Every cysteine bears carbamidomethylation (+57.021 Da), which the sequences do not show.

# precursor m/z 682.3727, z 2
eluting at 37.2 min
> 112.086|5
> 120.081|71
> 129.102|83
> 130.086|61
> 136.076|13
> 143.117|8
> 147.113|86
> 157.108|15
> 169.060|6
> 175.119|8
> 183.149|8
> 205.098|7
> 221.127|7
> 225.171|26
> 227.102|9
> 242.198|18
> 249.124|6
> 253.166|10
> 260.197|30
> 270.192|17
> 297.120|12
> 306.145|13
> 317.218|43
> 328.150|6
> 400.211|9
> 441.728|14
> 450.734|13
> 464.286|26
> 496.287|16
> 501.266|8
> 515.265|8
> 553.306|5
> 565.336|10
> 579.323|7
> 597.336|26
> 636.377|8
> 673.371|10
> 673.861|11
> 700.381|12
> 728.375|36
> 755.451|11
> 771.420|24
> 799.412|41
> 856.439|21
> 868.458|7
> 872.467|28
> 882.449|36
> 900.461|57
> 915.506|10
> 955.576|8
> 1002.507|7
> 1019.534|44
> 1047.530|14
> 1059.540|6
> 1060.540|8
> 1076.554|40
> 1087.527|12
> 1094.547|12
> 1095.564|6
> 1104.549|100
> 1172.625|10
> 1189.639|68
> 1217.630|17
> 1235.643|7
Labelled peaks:
112.086 → imm. R-NH3
120.081 → imm. F
129.102 → y1-H2O
130.086 → y1-NH3
147.113 → y1
205.098 → internal FG
221.127 → internal TF-CO
227.102 → internal PE
242.198 → a2
249.124 → internal TF
253.166 → b2-NH3
260.197 → y2
270.192 → b2
306.145 → internal TFG
317.218 → y3
328.150 → internal PET
400.211 → b7++
441.728 → b8-H2O++
450.734 → b8++
464.286 → y4
496.287 → b4
515.265 → b9-H2O++
565.336 → y5
579.323 → b5-H2O
597.336 → b5
636.377 → y6
673.371 → parent-H2O++
673.861 → parent-NH3++
700.381 → a6
728.375 → b6
771.420 → a7
799.412 → b7
868.458 → y8
872.467 → a8
882.449 → b8-H2O
900.461 → b8
1019.534 → a9
1047.530 → b9
1076.554 → y10-H2O
1087.527 → b10-NH3
1094.547 → y10
1104.549 → b10
1189.639 → y11-H2O
1217.630 → b11
Top candidate: RIPETMATFGLK
Reliability: high, 99%
Formula: C61H102N16O17S
Theoretical neutral mass: 1362.7330 Da
Stretches of unproven order: R1-I2, P3-E4

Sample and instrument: Experimental condition: run type: standard. Fragmentation type: HCD. No biological sample was used; the peptides were synthesised.